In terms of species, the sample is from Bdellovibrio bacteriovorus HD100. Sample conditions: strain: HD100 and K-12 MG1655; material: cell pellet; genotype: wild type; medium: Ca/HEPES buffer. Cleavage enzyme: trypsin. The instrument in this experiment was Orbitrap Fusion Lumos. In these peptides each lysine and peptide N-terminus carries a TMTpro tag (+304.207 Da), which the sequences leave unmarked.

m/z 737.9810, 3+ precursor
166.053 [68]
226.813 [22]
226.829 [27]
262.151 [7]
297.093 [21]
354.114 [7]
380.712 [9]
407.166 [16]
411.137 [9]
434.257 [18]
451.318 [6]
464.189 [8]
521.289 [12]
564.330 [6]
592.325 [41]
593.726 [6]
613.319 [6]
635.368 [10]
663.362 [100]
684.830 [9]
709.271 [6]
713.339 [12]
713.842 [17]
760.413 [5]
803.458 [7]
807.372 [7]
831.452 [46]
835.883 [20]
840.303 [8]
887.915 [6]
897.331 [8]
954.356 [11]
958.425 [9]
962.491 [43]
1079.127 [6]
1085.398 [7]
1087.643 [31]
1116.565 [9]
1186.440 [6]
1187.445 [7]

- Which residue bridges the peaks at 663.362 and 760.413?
  gap=97.051; residue=proline (P); residue mass=97.053

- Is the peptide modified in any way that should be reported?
  Yes. Present: oxidation on M20.

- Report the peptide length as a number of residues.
  Residues: 20.

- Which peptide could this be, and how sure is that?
  1) ESAAPAMPGHDGMGGMGGMM[Oxidation] (0.98)

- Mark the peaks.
  166.053 -> y1, 297.093 -> y2, 354.114 -> y3, 407.166 -> internal-PGHD, 411.137 -> y4, 434.257 -> b1, 464.189 -> internal-PGHDG, 521.289 -> b2, 564.330 -> a3, 592.325 -> b3, 635.368 -> a4, 663.362 -> b4, 684.830 -> b11^2, 713.339 -> b12^2, 713.842 -> b12^2 iso1, 760.413 -> b5, 803.458 -> a6, 807.372 -> b14^2, 831.452 -> b6, 835.883 -> b15^2, 958.425 -> b18^2, 962.491 -> b7, 1116.565 -> b9, 1186.440 -> y13-CH4SO, 1187.445 -> y13-CH4SO iso1

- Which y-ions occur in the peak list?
  y1, y2, y3 and y4.